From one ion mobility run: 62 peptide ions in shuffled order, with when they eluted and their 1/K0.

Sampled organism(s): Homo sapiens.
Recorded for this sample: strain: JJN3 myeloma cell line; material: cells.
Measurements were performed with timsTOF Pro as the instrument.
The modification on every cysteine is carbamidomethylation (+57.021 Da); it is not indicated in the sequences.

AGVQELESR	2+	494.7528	32.6	0.832
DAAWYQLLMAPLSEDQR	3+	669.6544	113.3	0.937
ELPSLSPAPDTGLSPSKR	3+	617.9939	67.3	0.918
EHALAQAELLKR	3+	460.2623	43.7	0.766
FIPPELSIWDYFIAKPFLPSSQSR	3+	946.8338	116.5	1.062
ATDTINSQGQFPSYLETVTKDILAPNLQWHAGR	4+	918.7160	109.6	1.097
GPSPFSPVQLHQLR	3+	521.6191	70.1	0.787
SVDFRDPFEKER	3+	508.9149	60.5	0.782
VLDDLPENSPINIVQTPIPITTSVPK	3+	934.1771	105.9	1.015
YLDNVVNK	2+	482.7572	44.7	0.818
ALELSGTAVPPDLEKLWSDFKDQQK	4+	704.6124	105.0	0.949
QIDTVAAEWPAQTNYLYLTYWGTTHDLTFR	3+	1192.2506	111.1	1.150
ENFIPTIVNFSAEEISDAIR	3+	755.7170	114.8	1.004
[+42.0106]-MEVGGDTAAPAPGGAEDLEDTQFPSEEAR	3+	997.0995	94.9	1.122
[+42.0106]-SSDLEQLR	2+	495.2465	43.2	0.829
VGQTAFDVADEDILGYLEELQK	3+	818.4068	116.4	1.040
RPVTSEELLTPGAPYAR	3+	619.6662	65.7	0.854
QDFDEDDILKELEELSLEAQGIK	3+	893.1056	115.5	0.987
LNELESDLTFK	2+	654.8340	79.3	0.923
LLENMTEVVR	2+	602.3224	71.8	0.899
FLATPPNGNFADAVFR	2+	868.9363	95.1	1.074
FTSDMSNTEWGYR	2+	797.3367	69.7	1.008
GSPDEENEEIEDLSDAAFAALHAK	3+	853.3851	104.7	1.065
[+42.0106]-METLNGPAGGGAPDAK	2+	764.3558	69.2	1.002
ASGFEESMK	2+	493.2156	38.7	0.807
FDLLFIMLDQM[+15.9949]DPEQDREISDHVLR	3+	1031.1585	108.2	1.042
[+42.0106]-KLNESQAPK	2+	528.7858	32.4	0.861
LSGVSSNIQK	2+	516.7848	37.1	0.834
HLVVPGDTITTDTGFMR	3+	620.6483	82.5	0.946
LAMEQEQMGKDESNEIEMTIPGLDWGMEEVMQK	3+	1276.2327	109.1	1.140
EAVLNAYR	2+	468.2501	44.4	0.858
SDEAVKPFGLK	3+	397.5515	49.9	0.784
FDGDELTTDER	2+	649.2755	52.2	0.921
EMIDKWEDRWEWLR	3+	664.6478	92.3	0.900
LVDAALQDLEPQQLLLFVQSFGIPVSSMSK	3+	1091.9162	118.9	1.136
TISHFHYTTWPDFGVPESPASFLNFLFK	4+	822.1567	115.3	1.064
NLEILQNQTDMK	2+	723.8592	67.7	1.023
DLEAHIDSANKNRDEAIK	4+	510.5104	43.3	0.806
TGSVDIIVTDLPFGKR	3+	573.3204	92.7	0.873
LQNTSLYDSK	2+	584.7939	40.3	0.924
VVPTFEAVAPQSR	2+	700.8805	67.1	0.955
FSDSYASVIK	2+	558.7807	62.6	0.877
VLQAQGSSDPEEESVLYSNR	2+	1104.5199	66.6	1.173
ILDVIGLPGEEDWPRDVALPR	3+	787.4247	104.1	0.961
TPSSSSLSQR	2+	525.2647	17.3	0.840
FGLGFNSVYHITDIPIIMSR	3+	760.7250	108.3	0.922
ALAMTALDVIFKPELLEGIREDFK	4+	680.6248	112.5	0.951
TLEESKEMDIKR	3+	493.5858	37.5	0.777
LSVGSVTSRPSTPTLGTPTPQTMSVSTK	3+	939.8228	77.4	1.013
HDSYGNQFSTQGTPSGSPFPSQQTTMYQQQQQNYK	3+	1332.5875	74.7	1.145
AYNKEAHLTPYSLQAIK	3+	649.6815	60.0	0.900
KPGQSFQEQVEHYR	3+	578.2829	46.1	0.850
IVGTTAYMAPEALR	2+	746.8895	73.5	1.046
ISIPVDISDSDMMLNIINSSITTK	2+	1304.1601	114.1	1.376
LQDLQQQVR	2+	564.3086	42.1	0.877
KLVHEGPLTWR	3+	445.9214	49.3	0.762
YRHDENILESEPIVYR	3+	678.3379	68.0	0.869
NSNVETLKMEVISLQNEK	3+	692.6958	82.3	0.929
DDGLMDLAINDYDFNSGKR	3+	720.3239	96.5	0.910
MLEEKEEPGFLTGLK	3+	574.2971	77.3	0.853
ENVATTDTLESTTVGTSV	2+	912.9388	79.5	1.129
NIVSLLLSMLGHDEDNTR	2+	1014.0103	116.3	1.243